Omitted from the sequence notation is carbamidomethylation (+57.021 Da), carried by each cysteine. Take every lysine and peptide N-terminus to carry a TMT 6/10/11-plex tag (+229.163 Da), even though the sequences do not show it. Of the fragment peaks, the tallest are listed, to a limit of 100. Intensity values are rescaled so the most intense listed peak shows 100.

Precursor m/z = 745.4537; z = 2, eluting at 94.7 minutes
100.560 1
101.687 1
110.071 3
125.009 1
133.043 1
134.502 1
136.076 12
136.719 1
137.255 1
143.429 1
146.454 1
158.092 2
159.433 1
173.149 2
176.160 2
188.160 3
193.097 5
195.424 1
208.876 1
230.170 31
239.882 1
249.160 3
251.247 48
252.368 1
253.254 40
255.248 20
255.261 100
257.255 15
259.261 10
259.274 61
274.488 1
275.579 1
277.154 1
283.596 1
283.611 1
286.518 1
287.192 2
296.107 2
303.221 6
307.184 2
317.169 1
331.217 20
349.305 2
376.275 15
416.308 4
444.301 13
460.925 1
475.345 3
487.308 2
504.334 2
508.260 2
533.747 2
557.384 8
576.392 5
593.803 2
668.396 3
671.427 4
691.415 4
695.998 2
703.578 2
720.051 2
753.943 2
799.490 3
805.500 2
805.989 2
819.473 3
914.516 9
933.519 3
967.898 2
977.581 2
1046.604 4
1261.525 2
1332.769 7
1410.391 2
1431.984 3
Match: TILNQDTVK (0.99)
Modified residues: only the fixed ones | Molecular formula: C60[13C]8H118N14[15N]2O20 | Monoisotopic mass: 1488.8917 Da | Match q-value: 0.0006 | Protein match: DnaJ homolog subfamily B member 11 (MGAL_10B002755, A0A8B6DP55) | Taxon: Mytilus galloprovincialis | Order not shown by the fragments: none
Fragment annotation:
230.170 → tag ion
331.217 → b_1
376.275 → y_1
444.301 → b_2
914.516 → b_6
557.384 → b_3
303.221 → a_1
576.392 → y_3
1046.604 → y_7
691.415 → y_4
671.427 → b_4
416.308 → a_2
475.345 → y_2
799.490 → b_5
933.519 → y_6
819.473 → y_5

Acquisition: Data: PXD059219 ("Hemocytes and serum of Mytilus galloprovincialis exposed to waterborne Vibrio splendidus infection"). Material from Mytilus galloprovincialis was analysed. Digestion enzyme: trypsin. The data come from LTQ Orbitrap Elite.